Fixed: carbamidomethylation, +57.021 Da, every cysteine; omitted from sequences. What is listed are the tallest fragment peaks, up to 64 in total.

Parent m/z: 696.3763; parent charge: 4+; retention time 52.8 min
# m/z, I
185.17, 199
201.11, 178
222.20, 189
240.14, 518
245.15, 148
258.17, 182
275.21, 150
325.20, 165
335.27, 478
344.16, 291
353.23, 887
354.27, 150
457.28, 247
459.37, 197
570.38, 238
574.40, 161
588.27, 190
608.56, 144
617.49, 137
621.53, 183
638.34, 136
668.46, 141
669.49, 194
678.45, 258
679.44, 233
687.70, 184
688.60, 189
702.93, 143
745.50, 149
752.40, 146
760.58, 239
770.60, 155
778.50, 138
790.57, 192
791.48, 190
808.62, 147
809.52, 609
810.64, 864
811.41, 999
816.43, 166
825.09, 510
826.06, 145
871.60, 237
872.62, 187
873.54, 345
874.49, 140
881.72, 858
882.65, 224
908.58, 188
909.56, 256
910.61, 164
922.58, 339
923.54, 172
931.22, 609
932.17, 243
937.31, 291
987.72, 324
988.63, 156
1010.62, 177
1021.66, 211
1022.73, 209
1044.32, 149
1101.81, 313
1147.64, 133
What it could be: {"[-17.0265]-QKLPMDLLVLEDEKHHGAQSAALQK": 0.90}
Modifications: cyclisation to pyroglutamate on the N-terminus | Monoisotopic mass: 2781.4483 Da | Precursor mass error: +10.0 ppm | Explained intensity: 54% | Bonds covered: 19 of 24 | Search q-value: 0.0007 | Taxon: Homo sapiens
Matched peaks:
b2-H2O	222.20
b2	240.14
y2-NH3	258.17
y2	275.21
a3	325.20
b3-H2O	335.27
b3	353.23
b3 13C	354.27
y4	459.37
y11^2	574.40
y6	617.49
y12^2	638.34
b6-H2O	678.45
y13^2	702.93
y7	745.50
y14^2	760.58
b7	809.52
y8	816.43
y15^2	825.09
y9	873.54
y9 13C	874.49
y16^2	881.72
b8	922.58
b8 13C	923.54
y17^2	931.22
y18^2	987.72
y10	1010.62
b9	1021.66
y19^2	1044.32
y20^2	1101.81
y11	1147.64

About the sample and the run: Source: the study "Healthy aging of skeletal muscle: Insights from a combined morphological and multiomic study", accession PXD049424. Source organism: Homo sapiens. Conditions of this sample: material: skeletal muscle biopsy; clinical group: healthy (no neuromuscular disorder); extract: whole tissue protein lysate, tryptic digest. Peptides were produced with trypsin as the protease. MS2 spectra: HCD, acquired on Orbitrap Fusion Lumos. Fragment m/z values are accurate only to about 0.5.